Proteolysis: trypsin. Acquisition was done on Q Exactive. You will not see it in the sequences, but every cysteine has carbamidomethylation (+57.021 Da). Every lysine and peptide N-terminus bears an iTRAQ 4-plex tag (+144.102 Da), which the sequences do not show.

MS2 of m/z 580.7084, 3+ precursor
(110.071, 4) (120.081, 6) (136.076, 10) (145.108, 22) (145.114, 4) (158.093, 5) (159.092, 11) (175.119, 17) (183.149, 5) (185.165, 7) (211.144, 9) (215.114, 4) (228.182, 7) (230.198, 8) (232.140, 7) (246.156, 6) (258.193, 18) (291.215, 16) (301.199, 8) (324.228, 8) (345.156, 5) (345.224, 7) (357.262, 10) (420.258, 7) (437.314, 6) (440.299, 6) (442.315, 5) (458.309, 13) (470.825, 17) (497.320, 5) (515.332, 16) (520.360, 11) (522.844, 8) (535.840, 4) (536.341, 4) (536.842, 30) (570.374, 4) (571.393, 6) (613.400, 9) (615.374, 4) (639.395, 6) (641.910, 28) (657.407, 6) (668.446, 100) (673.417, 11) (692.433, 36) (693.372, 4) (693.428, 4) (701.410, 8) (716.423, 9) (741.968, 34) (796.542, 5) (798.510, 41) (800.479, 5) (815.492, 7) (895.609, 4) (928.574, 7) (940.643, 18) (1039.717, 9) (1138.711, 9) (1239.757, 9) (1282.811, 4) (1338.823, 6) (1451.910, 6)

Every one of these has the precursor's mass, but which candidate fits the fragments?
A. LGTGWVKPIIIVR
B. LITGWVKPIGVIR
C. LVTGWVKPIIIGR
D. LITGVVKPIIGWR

The answer is C.

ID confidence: high, 99%
Explained peaks:
- 145.108: tag ion
- 158.093: y1-NH3
- 159.092: immonium W
- 175.119: y1
- 183.149: int PI-CO
- 211.144: int PI
- 215.114: y2-NH3
- 230.198: a1
- 232.140: y2
- 258.193: b1
- 324.228: int PII
- 345.156: int TGW
- 345.224: y3
- 357.262: b2
- 437.314: int PIII
- 440.299: b3-H2O
- 458.309: b3
- 470.825: y7 2+
- 497.320: b4-H2O
- 515.332: b4
- 520.360: y8 2+
- 536.842: b7 2+
- 571.393: y5
- 613.400: y9 2+
- 615.374: int GWVK
- 641.910: b9 2+
- 668.446: y6
- 673.417: a5
- 692.433: y11 2+
- 701.410: b5
- 741.968: y12 2+
- 800.479: b6
- 940.643: y7
- 1039.717: y8
- 1282.811: b9